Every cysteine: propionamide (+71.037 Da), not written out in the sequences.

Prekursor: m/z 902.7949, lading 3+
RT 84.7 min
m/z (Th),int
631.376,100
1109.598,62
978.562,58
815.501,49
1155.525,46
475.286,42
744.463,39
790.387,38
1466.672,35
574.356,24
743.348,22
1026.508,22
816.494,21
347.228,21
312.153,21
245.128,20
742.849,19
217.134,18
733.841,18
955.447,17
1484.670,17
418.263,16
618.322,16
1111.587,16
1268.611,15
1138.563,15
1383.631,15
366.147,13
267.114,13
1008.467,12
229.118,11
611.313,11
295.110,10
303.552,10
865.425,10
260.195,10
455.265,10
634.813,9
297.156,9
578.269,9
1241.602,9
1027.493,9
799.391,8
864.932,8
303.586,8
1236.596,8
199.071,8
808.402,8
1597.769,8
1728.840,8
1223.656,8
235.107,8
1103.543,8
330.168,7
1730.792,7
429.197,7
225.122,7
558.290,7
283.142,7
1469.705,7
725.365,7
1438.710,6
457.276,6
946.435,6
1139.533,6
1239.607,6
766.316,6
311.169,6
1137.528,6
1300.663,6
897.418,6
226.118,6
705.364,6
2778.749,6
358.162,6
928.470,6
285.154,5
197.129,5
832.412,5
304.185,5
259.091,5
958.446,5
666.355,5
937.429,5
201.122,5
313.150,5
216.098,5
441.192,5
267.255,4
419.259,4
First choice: FPPLYSSYAELDTIMYALGVGASIK, 0.80; else PFPLYSSYAELDTIMYALGVGASIK, 0.20
The order of two neighbouring residues is in doubt.
Identified fragments (top candidate): 201.12 (y4-NH3++); 216.10 (internal-GAS); 217.13 (a2); 229.12 (internal-LD); 235.11 (internal-YA); 245.13 (b2); 260.20 (y2); 267.11 (internal-MY-CO); 285.15 (internal-GVGA); 295.11 (internal-MY); 347.23 (y3); 358.16 (internal-ELD); 366.15 (internal-MYA); 418.26 (y4); 429.20 (internal-AELD); 455.27 (b4); 457.28 (y5-H2O); 475.29 (y5); 558.29 (internal-PPLYS); 574.36 (y6); 618.32 (b5); 631.38 (y7); 705.36 (b6); 744.46 (y8); 815.50 (y9); 937.43 (b8-H2O); 955.45 (b8); 978.56 (y10); 1008.47 (b9-H2O); 1026.51 (b9); 1109.60 (y11); 1137.53 (b10-H2O); 1155.53 (b10); 1268.61 (b11); 1383.63 (b12); 1466.67 (b13-H2O); 1484.67 (b13); 1597.77 (b14); 1728.84 (b15)

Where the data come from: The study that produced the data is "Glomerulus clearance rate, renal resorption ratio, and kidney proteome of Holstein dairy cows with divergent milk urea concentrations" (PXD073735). Taxon: Bos taurus. Recorded for this sample: strain: German Holstein; material: kidney cortex and medulla; medium: total mixed ration, 15% crude protein. The protease used was trypsin. The spectra were recorded on Q Exactive HF.